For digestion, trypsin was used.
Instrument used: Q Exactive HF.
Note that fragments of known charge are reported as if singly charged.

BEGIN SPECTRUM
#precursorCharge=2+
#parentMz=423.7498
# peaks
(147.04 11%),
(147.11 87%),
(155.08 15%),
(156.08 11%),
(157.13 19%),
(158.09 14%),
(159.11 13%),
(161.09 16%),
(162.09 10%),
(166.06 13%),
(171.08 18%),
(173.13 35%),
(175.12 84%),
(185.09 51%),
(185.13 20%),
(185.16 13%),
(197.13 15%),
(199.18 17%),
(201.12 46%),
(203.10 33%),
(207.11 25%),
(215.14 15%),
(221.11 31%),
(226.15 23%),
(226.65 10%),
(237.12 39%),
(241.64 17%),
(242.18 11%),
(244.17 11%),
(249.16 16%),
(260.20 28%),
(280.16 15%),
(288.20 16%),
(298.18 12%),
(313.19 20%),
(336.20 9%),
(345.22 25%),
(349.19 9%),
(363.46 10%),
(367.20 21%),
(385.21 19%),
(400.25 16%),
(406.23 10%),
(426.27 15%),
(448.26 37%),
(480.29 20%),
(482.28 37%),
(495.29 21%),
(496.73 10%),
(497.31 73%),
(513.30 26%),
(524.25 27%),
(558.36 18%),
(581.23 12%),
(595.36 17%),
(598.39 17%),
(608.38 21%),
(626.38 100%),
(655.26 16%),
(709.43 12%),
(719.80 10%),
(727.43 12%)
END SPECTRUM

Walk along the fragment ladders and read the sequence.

A neutral mass of 845.485 Da follows from the precursor at m/z 423.7498 with charge 2+.

Reading the b ions from the N-terminus, with a proton (1.007) as the start:
b2 226.15: +225.14 = perhaps K + P (order unknown)
b3 313.19: +87.04 = S
b4 426.27: +113.08 = L/I
b5 513.30: +87.03 = S
b6 626.38: +113.08 = L/I
b7 727.43: +101.05 = T
From the last b ion up to MH+ less water: 101.05 = T

These steps get as far as <225.14>SLSLTT, leaving the gaps open. L = Leu or Ile.

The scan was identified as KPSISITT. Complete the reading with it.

KP weighs 225.148, for the gap of 225.14.
The whole peptide comes to 845.486 Da, against 845.485 measured.

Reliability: strong
What each peak is: y2+ +TT at 221.11, b2+ +KP at 226.15, b3+ +S at 313.19, b4+ +I at 426.27, b5+ +S at 513.30, b6+ +I at 626.38, b7+ +T at 727.43, y2-H2O+ at 203.10, b5-H2O+ at 495.29, b6-H2O+ at 608.38, b7-H2O+ at 709.43, a6+ at 598.39, int. PSIS at 385.21